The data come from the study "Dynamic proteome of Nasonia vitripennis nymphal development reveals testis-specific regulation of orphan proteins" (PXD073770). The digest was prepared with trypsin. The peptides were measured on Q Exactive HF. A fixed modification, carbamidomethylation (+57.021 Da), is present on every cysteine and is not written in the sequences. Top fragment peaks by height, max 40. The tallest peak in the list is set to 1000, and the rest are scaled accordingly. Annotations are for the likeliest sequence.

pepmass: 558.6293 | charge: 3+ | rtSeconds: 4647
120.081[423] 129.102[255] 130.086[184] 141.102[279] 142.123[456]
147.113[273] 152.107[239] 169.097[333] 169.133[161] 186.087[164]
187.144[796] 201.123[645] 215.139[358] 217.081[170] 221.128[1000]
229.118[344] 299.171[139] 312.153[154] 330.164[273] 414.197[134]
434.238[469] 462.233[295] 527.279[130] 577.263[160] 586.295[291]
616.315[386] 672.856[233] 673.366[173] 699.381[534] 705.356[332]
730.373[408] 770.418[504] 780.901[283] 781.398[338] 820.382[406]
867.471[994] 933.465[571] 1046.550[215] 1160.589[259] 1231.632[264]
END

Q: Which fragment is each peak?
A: y1 +K at 147.113, y3 +WE at 462.233, y4 +D at 577.263, y5 +K at 705.356, y6 +D at 820.382, y7 +L at 933.465, y8 +L at 1046.550, y9 +N at 1160.589, y10 +A at 1231.632, y10++ at 616.315, y11++ +I at 672.856, y12++ +D at 730.373, y13++ +T at 780.901, b2 +LT at 215.139, b3 +D at 330.164, y1-H2O at 129.102, y1-NH3 at 130.086, b3-H2O at 312.153, a2 at 187.144, int. AN at 186.087, int. DI-CO at 201.123, int. TD at 217.081, int. DI at 229.118, int. IAN at 299.171, int. DIAN at 414.197, y13++ M+1 at 781.398

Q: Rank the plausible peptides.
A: LTDIANLLDKDWEK - high, 99%
Likely interfering peptide: TFPALTYFR [z=2] - y4 at 586.295, y5 at 699.381, y6 at 770.418, y7 at 867.471